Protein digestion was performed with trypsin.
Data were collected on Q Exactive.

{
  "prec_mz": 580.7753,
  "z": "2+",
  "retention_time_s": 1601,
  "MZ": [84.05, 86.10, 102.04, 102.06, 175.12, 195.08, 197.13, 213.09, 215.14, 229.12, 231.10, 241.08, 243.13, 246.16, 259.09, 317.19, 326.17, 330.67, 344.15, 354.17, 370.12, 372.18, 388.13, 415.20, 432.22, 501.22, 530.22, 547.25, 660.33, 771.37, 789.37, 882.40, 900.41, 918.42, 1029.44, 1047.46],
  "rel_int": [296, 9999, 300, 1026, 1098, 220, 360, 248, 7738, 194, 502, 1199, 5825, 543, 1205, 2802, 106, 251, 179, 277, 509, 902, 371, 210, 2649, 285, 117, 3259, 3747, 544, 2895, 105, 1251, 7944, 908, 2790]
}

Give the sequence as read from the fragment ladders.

Precursor: m/z 580.7753; charge: 2+; neutral mass: 1159.536 Da.

The y series goes from the C-terminus, and its starting value is water plus a proton (19.018):
y1 175.12: +156.10 = R
y2 246.16: +71.04 = A
y3 317.19: +71.03 = A
y4 432.22: +115.03 = D
y5 547.25: +115.03 = D
y6 660.33: +113.08 = L/I
y7 789.37: +129.04 = E
y8 918.42: +129.05 = E
y9 1047.46: +129.04 = E
Subtracting the last y ion from MH+: 113.08 = L/I

b series, read from the N-terminus, beginning at a proton (1.007):
b2 243.13: +242.12 = a gap consistent with E + L/I, or K + N
b3 372.18: +129.05 = E
b4 501.22: +129.04 = E

Calculated mass 1159.536 Da; matched peptide IEEELDDAAR. These steps cannot tell L from I.

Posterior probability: 99%
Peak identities: imm. L/I = 86.10 | y8+ = 918.42 | a2+ = 215.14 | b2+ = 243.13 | y6+ = 660.33 | y5+ = 547.25 | y7+ = 789.37 | y3+ = 317.19 | y9+ = 1047.46 | y4+ = 432.22 | y8-H2O+ = 900.41 | int. EE = 259.09 | int. EE-H2O = 241.08 | y1+ = 175.12 | imm. E = 102.06 | y9-H2O+ = 1029.44 | b3+ = 372.18 | y7-H2O+ = 771.37 | y2+ = 246.16 | int. EEE-H2O = 370.12 | int. EE-CO = 231.10 | int. EEE = 388.13 | imm. E-H2O = 84.05 | b4+ = 501.22 | b3-H2O+ = 354.17 | y6++ = 330.67 | y4-NH3+ = 415.20 | int. LD = 229.12 | int. LDD = 344.15 | y5-NH3+ = 530.22